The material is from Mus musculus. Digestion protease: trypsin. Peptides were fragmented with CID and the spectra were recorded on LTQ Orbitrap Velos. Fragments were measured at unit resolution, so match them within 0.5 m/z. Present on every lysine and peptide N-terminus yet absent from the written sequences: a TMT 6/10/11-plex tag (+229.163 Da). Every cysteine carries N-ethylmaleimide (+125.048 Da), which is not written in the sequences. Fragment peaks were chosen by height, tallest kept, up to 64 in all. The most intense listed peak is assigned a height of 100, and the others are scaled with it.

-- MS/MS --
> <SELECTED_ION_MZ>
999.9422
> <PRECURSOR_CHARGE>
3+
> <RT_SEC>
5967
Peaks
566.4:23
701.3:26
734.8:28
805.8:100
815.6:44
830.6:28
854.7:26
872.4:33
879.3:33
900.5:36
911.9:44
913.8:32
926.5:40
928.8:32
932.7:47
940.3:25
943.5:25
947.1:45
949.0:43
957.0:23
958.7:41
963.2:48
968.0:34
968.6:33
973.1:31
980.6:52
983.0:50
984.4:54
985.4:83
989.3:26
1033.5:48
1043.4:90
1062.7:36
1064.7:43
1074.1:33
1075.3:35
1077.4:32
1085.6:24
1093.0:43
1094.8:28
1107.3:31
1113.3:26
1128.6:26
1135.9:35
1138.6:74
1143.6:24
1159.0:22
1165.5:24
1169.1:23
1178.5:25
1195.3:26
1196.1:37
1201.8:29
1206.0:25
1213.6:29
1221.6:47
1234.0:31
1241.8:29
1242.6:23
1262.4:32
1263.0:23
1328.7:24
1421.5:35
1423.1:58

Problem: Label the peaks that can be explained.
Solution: b5+ (701.3), y10++ (805.8), y11++ (879.3), b7+ (913.8), b15++ (926.5), y12++ (928.8), y14++ (1043.4), y15++ (1093.0), y18++ (1221.6), b10+ (1241.8), b10+ isotope (1242.6), y7+ or y19-H2O++ (1263.0), y20++ (1328.7)

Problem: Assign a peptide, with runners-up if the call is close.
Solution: LLTSGIVTQVFPLHDTEALKK
Confidence in the match: 99%
Next best: nothing close

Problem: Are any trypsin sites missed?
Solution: 1, on the C-terminal side of K20.

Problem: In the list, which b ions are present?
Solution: b5, b7, b10 and b15.